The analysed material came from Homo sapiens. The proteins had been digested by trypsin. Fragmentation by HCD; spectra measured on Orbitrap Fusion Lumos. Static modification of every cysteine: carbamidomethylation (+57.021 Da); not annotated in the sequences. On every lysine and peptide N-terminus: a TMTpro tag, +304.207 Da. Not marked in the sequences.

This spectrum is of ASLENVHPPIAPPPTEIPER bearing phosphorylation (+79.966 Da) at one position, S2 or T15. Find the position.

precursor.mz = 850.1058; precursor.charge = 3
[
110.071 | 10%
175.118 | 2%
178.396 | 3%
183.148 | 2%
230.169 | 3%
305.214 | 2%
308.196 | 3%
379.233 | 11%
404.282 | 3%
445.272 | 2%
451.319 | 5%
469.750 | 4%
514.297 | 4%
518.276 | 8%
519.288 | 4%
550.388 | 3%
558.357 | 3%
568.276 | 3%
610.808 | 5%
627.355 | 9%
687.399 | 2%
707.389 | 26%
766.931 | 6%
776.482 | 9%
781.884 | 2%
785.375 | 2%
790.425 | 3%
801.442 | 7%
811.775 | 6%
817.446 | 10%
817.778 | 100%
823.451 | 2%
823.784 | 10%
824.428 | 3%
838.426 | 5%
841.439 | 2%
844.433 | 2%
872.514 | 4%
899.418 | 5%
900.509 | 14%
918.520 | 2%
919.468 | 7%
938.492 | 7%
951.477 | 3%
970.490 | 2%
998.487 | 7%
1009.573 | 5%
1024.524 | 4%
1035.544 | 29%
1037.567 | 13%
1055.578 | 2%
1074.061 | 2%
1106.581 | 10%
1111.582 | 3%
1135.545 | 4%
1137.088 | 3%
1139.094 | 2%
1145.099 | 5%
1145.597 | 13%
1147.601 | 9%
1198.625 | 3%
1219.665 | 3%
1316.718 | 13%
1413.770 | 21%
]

Putting the modification on S2 matches y13++ at 707.389, y9+ at 1035.544 and y13+ at 1413.770; putting it on T15 does not. The modification is on S2: AS[Phospho]LENVHPPIAPPPTEIPER.

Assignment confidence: very high, 99%
Fragment assignments: 175.12 = y1+; 514.30 = y4+; 841.44 = y7+; 938.49 = y8+; 469.75 = y8++; 1035.54 = y9+; 518.28 = y9++; 1106.58 = y10+; 1219.67 = y11+; 1316.72 = y12+; 1413.77 = y13+; 707.39 = y13++; 785.38 = b4+; 899.42 = b5+; 998.49 = b6+; 1135.55 = b7+; 568.28 = b7++; 445.27 = b2-H3PO4+; 558.36 = b3-H3PO4+; 687.40 = b4-H3PO4+; 801.44 = b5-H3PO4+; 900.51 = b6-H3PO4+; 1037.57 = b7-H3PO4+; 519.29 = b7-H3PO4++; 970.49 = a6+; 817.45 = precursor-H3PO4+++; 844.43 = precursor-NH3+++; 308.20 = int PPI; 379.23 = int PPIA; 110.07 = H immonium; 305.21 = whole tag